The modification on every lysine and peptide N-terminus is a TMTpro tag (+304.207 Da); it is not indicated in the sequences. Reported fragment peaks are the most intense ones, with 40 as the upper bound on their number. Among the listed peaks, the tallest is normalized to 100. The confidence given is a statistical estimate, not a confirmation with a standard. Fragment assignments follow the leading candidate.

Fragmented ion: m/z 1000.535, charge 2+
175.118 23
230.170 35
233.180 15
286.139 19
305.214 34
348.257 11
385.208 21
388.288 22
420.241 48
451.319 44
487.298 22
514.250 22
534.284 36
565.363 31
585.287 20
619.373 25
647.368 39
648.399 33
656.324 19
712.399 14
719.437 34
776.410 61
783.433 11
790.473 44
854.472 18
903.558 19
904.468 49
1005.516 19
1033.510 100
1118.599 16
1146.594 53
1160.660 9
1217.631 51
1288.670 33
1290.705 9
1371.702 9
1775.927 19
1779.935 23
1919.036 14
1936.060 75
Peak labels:
y1 451.319
y2 565.363
y3 712.399
y4 783.433
y5 854.472
b1 420.241
b2 534.284
b3 647.368
b4 776.410
b5 904.468
b6 1033.510
b7 1146.594
b8 1217.631
b9 1288.670
y3-64 648.399
y4-64 719.437
y5-64 790.473
y6-64 903.558
y8-64 1160.660
b10-64 1371.702
a3 619.373
a6 1005.516
a7 1118.599
EIAA internal 385.208
cleaved tag 305.214
Leading candidate: DNLEQEIAAM[Oxidation]NK
Estimated confidence: 99%
Alternative assignments: nothing close
Calculated mass: 1999.0541 Da
Cleavages seen: 11 of 11
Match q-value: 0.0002
Protein match: Mitofusin-2 (Mfn2, Q80U63)
Location: 708-719

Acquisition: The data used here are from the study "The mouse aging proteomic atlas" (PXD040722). The sample comes from Mus musculus. Experimental condition: strain: C57BL/6J; genotype: wild type; mixed in run: ages 6, 15, 24 and 30 months. The digest was prepared with trypsin. Spectrometer: Orbitrap Fusion Lumos.